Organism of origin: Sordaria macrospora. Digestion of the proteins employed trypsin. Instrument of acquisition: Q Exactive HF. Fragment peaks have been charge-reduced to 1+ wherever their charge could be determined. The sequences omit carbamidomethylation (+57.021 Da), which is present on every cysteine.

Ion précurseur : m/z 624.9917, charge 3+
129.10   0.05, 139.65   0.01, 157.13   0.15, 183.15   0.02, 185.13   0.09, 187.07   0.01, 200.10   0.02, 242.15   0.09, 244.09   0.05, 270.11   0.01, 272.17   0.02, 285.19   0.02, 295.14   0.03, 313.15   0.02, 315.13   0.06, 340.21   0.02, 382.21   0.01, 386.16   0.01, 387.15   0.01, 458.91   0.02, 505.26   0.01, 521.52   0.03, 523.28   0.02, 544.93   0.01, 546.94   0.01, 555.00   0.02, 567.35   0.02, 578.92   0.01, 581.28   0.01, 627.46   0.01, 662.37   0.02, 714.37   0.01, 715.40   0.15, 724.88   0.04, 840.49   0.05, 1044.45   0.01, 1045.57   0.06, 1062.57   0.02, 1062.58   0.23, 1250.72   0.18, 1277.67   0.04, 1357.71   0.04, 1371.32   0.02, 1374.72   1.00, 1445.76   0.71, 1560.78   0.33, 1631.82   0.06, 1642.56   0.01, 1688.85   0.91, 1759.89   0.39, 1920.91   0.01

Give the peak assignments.
272.17 is y2 +PR, 340.21 is y6²⁺, 1062.58 is y10, 1277.67 is y12 +SQ, 1374.72 is y13 +P, 1445.76 is y14 +A, 1560.78 is y15 +D, 1631.82 is y16 +A, 1688.85 is y17 +G, 1759.89 is y18 +A, 185.13 is b2 +LA, 242.15 is b3 +G, 662.37 is y6-NH3, 1045.57 is y10-NH3, 523.28 is y10-NH3²⁺, 1357.71 is y13-NH3, 157.13 is a2, 187.07 is int(AD), 200.10 is int(AGA), 244.09 is int(GAD), 295.14 is int(PSQ-H2O), 313.15 is int(PSQ), 315.13 is int(AGAD)

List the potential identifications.
LAGADAPSQPTGQPGPRPR (confidence 0.99)

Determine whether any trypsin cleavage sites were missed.
Missed cleavages: none.